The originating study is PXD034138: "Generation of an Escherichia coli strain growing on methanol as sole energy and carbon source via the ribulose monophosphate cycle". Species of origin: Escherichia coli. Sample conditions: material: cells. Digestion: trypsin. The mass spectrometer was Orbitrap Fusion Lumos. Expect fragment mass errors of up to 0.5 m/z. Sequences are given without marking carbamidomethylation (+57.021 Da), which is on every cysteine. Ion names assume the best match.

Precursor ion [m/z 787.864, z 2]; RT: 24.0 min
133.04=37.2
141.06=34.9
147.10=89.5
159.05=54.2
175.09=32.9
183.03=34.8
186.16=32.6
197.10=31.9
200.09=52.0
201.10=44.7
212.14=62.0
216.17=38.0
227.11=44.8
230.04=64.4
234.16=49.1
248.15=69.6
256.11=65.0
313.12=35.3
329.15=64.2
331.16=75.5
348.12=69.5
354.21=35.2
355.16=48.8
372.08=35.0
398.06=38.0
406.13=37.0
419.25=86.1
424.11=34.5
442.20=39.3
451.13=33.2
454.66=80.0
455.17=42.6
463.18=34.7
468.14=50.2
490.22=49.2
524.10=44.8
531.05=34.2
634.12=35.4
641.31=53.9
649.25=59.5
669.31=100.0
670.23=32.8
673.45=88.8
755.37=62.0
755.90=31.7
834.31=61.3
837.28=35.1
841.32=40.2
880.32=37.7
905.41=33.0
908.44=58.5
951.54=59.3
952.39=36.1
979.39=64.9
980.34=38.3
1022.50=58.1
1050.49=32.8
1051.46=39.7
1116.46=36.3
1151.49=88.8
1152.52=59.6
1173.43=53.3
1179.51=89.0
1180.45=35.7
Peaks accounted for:
  141.06 b2-H2O+
  147.10 y1+
  234.16 y2+
  348.12 y3+
  463.18 y4+
  649.25 y5+
  834.31 y7+
  905.41 y8+
  1116.46 y10+
  1173.43 y11+
Candidate: ASDQGPNAGKWDNSK
Confidence: confident, 99%
Mods: none
Formula: C65H99N21O25
Calculated mass: 1573.7121 Da
Cleavages seen: 9 of 14
Protein: Oligopeptidase A (prlC, P27298)
Location: 243-257
Neutral mass: 1573.713 Da